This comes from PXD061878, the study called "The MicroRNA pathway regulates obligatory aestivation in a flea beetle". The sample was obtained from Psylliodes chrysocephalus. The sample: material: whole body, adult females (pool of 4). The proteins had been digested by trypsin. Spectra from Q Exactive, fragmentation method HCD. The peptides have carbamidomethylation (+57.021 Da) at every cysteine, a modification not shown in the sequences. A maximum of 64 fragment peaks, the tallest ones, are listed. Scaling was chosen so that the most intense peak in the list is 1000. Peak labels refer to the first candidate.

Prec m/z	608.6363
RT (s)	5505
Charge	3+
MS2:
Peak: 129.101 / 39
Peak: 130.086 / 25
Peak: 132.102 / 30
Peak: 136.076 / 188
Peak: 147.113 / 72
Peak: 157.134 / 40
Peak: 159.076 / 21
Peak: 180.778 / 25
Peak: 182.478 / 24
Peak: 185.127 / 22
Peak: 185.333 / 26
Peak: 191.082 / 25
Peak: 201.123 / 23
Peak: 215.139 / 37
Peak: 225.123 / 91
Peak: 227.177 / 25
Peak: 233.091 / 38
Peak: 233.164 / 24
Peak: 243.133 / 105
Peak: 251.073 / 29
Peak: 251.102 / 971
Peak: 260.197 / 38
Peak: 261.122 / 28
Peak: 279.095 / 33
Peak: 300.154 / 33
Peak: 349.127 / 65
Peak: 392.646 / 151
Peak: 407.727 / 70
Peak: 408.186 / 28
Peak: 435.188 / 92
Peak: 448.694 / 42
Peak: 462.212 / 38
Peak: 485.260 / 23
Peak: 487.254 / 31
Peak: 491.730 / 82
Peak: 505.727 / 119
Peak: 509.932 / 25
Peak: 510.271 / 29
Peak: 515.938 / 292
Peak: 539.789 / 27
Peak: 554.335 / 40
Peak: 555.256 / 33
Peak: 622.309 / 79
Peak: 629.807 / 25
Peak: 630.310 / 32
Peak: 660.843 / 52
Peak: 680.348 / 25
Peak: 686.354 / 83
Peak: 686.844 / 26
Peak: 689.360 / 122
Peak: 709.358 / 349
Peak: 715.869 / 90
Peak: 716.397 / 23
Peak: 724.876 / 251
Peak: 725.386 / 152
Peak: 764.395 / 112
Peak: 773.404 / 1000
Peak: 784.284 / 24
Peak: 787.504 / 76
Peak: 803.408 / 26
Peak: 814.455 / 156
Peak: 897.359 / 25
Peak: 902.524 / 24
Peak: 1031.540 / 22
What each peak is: 147.11 (y1 +K), 260.20 (y2 +L), 554.34 (y4 +FF), 814.46 (y6 +PY), 407.73 (y6++), 660.84 (y10++), 689.36 (y11++ +G), 724.88 (y12++ +A), 773.40 (y13++ +P), 515.94 (y13+++), 279.10 (b2 +DY), 784.28 (b7), 897.36 (b8 +I), 129.10 (y1-H2O), 130.09 (y1-NH3), 680.35 (y11-H2O++), 715.87 (y12-H2O++), 764.40 (y13-H2O++), 251.10 (a2), 227.18 (int. IL), 261.12 (int. YP), 555.26 (int. PYFF), 136.08 (imm(Y))
Candidate sequences:
* DYPAGIEILPYFFLK and a calcium ion in place of two protons (+37.947 Da), position not fixed by the fragments (probable)
Source protein: Glycoside hydrolase family 31 (PSYICH_LOCUS4516, A0A9P0CPN3)
Taxon: Psylliodes chrysocephalus
Neutral mass: 1822.887 Da